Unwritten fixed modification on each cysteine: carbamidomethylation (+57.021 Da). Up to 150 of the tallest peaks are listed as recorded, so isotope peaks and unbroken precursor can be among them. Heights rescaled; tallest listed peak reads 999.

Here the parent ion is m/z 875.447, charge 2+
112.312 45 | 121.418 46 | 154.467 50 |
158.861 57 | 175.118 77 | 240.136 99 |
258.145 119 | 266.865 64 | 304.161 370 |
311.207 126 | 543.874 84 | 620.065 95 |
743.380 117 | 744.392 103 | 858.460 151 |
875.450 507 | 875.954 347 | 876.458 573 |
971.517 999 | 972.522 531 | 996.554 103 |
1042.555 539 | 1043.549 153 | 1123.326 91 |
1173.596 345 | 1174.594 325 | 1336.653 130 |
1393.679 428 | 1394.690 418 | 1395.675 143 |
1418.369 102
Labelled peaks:
- 175.118: y1 +R
- 304.161: y2 +E
- 971.517: y8
- 1042.555: y9 +A
- 1173.596: y10 +M
- 1336.653: y11 +Y
- 1393.679: y12 +G
- 258.145: b3 +VGT
- 240.136: b3-H2O
- 875.450: parent++
- 875.954: parent++ iso1
- 876.458: parent++ iso2
- 972.522: y8 iso1
- 1174.594: y10 iso1
- 1394.690: y12 iso1
Leading candidate: VGTVGYMAPEVVKN[Deamidated]ER
Match confidence: 99%
Molecular formula: C76H124N20O25S | Theoretical neutral mass: 1748.8767 Da | Intensity explained: 79% | Neutral mass: 1748.879 Da | Stretches of unproven order: V1-T3, P9-N14

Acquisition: Sample: Homo sapiens. The proteins had been digested by trypsin. Fragmentation by HCD.